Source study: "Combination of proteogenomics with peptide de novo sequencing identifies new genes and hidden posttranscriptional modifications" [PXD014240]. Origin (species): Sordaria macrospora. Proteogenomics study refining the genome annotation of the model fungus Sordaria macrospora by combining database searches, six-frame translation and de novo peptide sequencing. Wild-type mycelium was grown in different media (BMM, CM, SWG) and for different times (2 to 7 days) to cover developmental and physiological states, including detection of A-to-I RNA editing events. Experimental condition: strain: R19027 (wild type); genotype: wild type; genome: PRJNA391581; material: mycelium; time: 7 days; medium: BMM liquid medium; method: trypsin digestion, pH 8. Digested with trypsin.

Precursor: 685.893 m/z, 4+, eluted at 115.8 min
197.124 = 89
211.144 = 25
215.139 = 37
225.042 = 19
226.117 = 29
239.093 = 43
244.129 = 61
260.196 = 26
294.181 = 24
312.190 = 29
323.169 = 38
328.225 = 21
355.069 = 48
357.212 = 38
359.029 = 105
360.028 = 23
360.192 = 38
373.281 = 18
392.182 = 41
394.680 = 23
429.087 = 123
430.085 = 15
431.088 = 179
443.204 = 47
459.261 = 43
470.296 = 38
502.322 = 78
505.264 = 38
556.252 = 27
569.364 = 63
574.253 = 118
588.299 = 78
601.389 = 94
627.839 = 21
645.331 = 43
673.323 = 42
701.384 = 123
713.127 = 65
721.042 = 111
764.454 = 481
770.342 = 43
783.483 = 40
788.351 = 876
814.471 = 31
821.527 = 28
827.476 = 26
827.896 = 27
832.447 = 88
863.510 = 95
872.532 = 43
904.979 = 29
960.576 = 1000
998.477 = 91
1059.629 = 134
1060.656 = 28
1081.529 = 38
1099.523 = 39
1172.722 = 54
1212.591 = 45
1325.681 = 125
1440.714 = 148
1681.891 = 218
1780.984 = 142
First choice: ADRGSSVDPITLLDKLVPVYVELLK
Confidence: 0.99
PTMs: none
Matched intensity: 79%
Order not shown by the fragments: A1-S6, L24-K25
Fragment matches: 260.196 = y2, 373.281 = y3, 502.322 = y4, 601.389 = y5, 764.454 = y6, 863.510 = y7, 960.576 = y8, 1059.629 = y9, 1172.722 = y10, 821.527 = y14++, 574.253 = b6, 673.323 = b7, 788.351 = b8, 394.680 = b8++, 443.204 = b9++, 998.477 = b10, 1099.523 = b11, 1325.681 = b13, 1440.714 = b14, 1681.891 = b16, 1780.984 = b17, 556.252 = b6-H2O, 770.342 = b8-H2O, 1081.529 = b11-H2O, 832.447 = b16-H2O++, 645.331 = a7, 211.144 = internal PI, 215.139 = internal IT, 244.129 = internal DK, 294.181 = internal PIT-H2O, 312.190 = internal PIT, 357.212 = internal LDK, 360.192 = internal PVY, 392.182 = internal YVE, 459.261 = internal VPVY, 470.296 = internal LLDK, 505.264 = internal YVEL, 588.299 = internal PVYVE, 701.384 = internal PVYVEL